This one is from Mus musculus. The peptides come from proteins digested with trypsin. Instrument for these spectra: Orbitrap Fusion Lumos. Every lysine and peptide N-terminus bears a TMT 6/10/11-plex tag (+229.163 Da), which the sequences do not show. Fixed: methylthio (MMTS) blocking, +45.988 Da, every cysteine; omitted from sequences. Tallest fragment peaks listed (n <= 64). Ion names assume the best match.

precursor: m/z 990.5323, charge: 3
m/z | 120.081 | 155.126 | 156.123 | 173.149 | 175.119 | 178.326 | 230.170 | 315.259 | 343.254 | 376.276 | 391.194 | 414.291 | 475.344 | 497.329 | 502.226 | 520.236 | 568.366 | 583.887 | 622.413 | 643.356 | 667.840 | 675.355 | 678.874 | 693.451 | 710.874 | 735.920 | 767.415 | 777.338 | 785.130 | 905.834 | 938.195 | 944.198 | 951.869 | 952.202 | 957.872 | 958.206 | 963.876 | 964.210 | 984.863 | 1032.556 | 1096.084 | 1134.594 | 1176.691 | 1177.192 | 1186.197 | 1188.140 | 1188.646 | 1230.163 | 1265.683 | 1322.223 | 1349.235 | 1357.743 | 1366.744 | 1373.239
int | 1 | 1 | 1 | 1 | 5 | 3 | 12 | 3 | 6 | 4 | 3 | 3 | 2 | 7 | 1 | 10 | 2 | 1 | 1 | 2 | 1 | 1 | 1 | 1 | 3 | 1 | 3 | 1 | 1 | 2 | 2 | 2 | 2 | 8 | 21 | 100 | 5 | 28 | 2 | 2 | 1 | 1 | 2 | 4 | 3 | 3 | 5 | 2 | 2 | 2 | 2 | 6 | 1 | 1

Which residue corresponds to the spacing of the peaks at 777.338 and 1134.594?
A difference of 357.256 is observed; it matches lysine (K) with a TMT 6/10/11-plex tag, residue mass 357.258.

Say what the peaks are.
175.119 is y1+ +R, 391.194 is y3+ +SE, 520.236 is y4+ +E, 777.338 is y7+ +AAD, 1134.594 is y8+ +K, 667.840 is y10++ +AE, 1096.084 is y15++, 1188.140 is y17++ +AL, 343.254 is b1+ +L, 414.291 is b2+ +A, 502.226 is y4-H2O+, 497.329 is b3-H3PO4+, 568.366 is b4-H3PO4+, 583.887 is b7-H3PO4++, 1176.691 is b16-H3PO4++, 315.259 is a1+, 957.872 is precursor-H3PO4+++, 984.863 is precursor-NH3+++, 230.170 is cleaved tag, 1177.192 is b16-H3PO4++ isotope, 1188.646 is y17++ isotope

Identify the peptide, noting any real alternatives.
1. LAT(+79.97)ALQKLEEAEKAADESER (0.99)

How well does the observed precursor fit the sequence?
Computed m/z 990.5315, giving +0.8 ppm error.

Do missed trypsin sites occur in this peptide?
Total missed: 2 (after K7 and K13).